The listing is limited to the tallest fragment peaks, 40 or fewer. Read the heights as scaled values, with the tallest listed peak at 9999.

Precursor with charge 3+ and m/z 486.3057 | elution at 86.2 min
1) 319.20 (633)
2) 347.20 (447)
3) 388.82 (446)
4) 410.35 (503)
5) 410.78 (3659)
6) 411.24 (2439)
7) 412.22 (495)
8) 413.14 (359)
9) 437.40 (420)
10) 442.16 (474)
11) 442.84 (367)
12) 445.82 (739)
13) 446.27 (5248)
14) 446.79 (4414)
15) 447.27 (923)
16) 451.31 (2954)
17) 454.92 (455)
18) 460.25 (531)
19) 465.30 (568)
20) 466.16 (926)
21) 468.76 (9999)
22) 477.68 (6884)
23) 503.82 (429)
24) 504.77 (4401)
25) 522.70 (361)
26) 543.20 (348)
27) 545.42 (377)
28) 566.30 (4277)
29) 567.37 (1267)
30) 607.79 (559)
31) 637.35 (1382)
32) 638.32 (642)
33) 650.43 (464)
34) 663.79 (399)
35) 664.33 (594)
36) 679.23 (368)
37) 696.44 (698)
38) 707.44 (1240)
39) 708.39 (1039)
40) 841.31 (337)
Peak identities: y1 +K(tmtpro) = 451.31, y2 +D = 566.30, y3 +A = 637.35, b4 = 707.44, b5++ +L = 410.78, b6++ +A = 446.27, b7++ +D = 503.82, y2 13C = 567.37, y3 13C = 638.32
Likeliest peptide: (tmtpro)-LAFALADK(tmtpro)
Confidence in the match: 99%
Close rivals: none in contention
Elemental formula: C56[13C]14H115N11[15N]4O17 | Monoisotopic mass: 1455.8946 Da | Matched intensity: 33% | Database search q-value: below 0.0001 | Protein's organism: Streptomyces formicae | Residues the ladder does not order: L1-A4

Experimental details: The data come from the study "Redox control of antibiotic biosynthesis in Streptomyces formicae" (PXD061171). In terms of species, the sample is from Streptomyces formicae. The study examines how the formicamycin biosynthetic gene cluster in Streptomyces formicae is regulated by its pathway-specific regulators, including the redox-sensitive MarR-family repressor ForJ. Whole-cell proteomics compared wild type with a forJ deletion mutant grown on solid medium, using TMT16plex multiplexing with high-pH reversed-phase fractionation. The sample: material: whole-cell biomass; medium: SFM agar; time: 5 days growth. Proteolytic enzyme: trypsin. MS/MS on Orbitrap Eclipse, fragmentation by CID. Expect fragment mass errors of up to 0.5 m/z.